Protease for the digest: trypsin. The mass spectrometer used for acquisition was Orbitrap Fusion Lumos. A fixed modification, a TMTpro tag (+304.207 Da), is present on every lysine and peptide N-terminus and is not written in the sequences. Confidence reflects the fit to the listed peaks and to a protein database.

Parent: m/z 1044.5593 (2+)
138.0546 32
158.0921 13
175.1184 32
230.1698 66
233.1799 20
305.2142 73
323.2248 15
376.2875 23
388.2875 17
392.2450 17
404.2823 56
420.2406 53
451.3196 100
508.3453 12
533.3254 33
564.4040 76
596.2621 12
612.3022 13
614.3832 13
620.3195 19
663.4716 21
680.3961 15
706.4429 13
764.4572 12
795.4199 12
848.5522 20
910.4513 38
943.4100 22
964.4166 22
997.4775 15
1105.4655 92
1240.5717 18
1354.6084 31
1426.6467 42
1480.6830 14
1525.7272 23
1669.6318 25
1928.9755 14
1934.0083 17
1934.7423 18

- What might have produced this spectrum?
  1. VEFDDSQDNAVLK [99%]

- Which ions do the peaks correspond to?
  305.2142: cleaved tag
376.2875: a1+
404.2823: b1+
451.3196: y1+
533.3254: b2+
564.4040: y2+
663.4716: y3+
680.3961: b3+
795.4199: b4+
848.5522: y5+
910.4513: b5+
997.4775: b6+
1240.5717: b8+
1354.6084: b9+

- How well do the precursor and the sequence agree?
  That is an error of +0.4 ppm, since the calculated m/z is 1044.5589.

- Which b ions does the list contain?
  b1, b2, b3, b4, b5, b6, b8 and b9.

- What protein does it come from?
  Carbonic anhydrase 2 (Ca2, P00920), residues 68 to 80; number of other genes with the same peptide: 1.

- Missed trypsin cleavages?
  Missed cleavages: none.